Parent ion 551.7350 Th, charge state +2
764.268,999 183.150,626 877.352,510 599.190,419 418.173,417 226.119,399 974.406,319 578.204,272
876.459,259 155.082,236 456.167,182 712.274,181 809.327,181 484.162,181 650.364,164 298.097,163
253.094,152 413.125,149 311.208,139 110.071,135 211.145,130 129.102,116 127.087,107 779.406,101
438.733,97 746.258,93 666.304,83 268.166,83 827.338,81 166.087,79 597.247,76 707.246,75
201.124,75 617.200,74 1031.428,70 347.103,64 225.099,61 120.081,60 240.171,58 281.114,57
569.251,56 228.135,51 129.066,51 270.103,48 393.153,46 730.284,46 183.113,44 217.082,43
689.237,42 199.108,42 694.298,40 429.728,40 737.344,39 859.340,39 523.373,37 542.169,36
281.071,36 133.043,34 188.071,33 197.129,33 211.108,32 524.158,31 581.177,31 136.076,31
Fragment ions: y6 at 764.268, int PL-CO at 183.150, y7 at 877.352, y3 at 418.173, b3 at 226.119, y8 at 974.406, y4 at 578.204, int GP at 155.082, int GEC[Carbamidomethyl]H at 484.162, int C[Carbamidomethyl]H at 298.097, int HD at 253.094, int C[Carbamidomethyl]HD at 413.125, imm(H) at 110.071, int PL at 211.145, int GP-CO at 127.087, y6-H2O at 746.258, int GPL at 268.166, y1 at 166.087, y5 at 707.246, y9 at 1031.428, int GEC[Carbamidomethyl] at 347.103, int HD-CO at 225.099, imm(F) at 120.081, y2 at 281.114, b2 at 129.066, int C[Carbamidomethyl]H-CO at 270.103, y5-H2O at 689.237, int PLGEC[Carbamidomethyl]H at 694.298, y7-H2O at 859.340, int EC[Carbamidomethyl]HD at 542.169, imm(C(cam)) at 133.043
Peptide matches: {"AGPLGEC[Carbamidomethyl]HDF": "confident, 99%"}
Formula: C47H67N13O16S | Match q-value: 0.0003 | Measured neutral mass: 1101.455 Da

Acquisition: Sample organism: Caenorhabditis elegans. Sample details: strain: syp-4::ha(ie29); gfp::cosa-1(meIs8); genotype: HA-tagged SYP-4, GFP-tagged COSA-1; material: meiotic nuclei from germline; time: young adult (48 hours after L1); medium: peptone-enriched nematode growth medium with E. coli OP50; treatment: bait: anti-HA antibody (SYP-4::HA); extract: anti-HA immunoprecipitation, in-gel digestion. Protease for the digest: chymotrypsin.